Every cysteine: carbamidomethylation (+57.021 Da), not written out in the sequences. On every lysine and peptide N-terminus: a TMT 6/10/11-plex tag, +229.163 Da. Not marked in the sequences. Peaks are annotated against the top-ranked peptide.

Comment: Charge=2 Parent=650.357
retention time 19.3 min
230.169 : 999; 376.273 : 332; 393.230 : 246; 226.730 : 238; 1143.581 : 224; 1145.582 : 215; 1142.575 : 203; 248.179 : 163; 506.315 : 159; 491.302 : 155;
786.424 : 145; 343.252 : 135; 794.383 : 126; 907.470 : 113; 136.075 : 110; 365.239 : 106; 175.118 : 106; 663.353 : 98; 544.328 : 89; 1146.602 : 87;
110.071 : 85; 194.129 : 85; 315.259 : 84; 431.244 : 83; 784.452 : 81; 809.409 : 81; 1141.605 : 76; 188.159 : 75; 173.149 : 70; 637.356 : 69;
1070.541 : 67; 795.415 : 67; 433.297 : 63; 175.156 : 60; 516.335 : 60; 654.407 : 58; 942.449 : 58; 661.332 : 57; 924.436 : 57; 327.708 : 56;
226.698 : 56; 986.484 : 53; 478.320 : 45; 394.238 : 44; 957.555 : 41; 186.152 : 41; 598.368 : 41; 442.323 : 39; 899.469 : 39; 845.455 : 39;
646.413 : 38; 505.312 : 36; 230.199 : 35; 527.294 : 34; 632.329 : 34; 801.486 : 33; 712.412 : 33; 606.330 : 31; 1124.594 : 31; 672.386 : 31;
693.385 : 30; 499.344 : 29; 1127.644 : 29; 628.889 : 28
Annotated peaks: 376.273: y1, 491.302: y2, 606.330: y3, 663.353: y4, 794.383: y5, 907.470: y6, 393.230: b1, 506.315: b2, 637.356: b3, 809.409: b5, 924.436: b6, 365.239: a1, 478.320: a2, 136.075: imm Y, 230.169: whole tag, 394.238: b1 isotope
Leading candidate: YLMGDDK 0.90
Explained intensity: 44%
Bond coverage: 6 of 6
Neutral mass: 1298.699 Da
Residues the ladder does not order: none

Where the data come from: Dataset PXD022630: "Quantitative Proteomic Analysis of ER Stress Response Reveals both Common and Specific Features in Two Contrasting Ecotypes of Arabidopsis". The analysed material came from Arabidopsis thaliana. The sample: material: whole seedlings. Proteins were cut into peptides with trypsin. These are HCD spectra acquired on Q Exactive.